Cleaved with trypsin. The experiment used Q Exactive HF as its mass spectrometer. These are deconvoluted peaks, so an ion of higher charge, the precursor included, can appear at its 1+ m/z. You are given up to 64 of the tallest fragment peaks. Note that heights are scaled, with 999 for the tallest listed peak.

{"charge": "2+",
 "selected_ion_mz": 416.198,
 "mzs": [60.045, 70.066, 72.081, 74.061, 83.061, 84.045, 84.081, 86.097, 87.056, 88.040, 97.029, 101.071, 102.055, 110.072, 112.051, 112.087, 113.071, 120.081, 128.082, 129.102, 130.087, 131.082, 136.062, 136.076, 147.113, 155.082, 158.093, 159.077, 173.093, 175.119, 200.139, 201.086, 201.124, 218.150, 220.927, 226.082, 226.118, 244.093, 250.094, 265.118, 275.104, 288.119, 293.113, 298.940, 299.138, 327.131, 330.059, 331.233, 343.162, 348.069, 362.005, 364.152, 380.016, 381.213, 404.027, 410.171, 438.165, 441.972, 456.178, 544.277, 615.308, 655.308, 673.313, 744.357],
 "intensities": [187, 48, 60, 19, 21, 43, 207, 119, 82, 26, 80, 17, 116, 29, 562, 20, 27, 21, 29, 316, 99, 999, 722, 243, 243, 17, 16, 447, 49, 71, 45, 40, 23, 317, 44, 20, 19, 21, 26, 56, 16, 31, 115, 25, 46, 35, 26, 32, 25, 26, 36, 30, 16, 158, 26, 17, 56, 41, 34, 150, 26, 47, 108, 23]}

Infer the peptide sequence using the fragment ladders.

The 2+ precursor at m/z 416.198 corresponds to a neutral mass of 830.381 Da.

The y series is read from the C-terminus and starts from water plus a proton (19.018):
y1 147.113: +128.095 = K
y2 218.150: +71.037 = A
y3 381.213: +163.063 = Y
y4 544.277: +163.064 = Y
y5 673.313: +129.036 = E
y6 744.357: +71.044 = A
Subtract the last y ion from the whole peptide (MH+): 87.03 = S

b series from the N-terminal end, starting value H+ (1.007):
b2 159.077: +158.070 = a gap that may be A + S, or G + T (this step gives no order)
b3 288.119: +129.042 = E

matched_peptide = SAEYYAK; calculated_mass = 830.381 Da.

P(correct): 0.99
Fragment matches: 147.113 y_1, 218.150 y_2, 381.213 y_3, 544.277 y_4, 673.313 y_5, 744.357 y_6, 159.077 b_2, 288.119 b_3, 129.102 y_1-H2O, 130.087 y_1-NH3, 200.139 y_2-H2O, 201.124 y_2-NH3, 655.308 y_5-H2O, 60.045 a_1, 131.082 a_2, 173.093 int. AE-CO, 201.086 int. AE, 265.118 int. EY-CO, 275.104 int. EY-H2O, 293.113 int. EY, 364.152 int. AEY, 438.165 int. EYY-H2O, 456.178 int. EYY, 84.045 immonium E-H2O, 84.081 immonium K-NH3, 102.055 immonium E, 136.076 immonium Y